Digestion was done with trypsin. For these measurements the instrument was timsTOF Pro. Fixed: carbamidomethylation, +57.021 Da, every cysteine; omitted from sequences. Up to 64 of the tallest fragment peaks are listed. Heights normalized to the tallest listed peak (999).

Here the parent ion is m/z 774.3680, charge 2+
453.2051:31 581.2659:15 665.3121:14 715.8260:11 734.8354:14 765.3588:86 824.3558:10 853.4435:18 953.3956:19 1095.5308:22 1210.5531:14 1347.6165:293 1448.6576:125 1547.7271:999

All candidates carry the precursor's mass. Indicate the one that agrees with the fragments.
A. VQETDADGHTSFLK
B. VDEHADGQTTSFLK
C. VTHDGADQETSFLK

VTHDGADQETSFLK, candidate C. Matched b and y fragment ions: 2 for A, 2 for B and 8 for C.

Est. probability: 99%
Interpreted peaks: y(10) at 1095.53 | y(11) at 1210.55 | y(12) at 1347.62 | y(13) at 1448.66 | b(4) at 453.21 | b(6) at 581.27 | b(8) at 824.36 | b(9) at 953.40 | y(12)-H2O 2+ at 665.31 | y(13)-H2O 2+ at 715.83 | precursor-H2O 2+ at 765.36 | precursor at 1547.73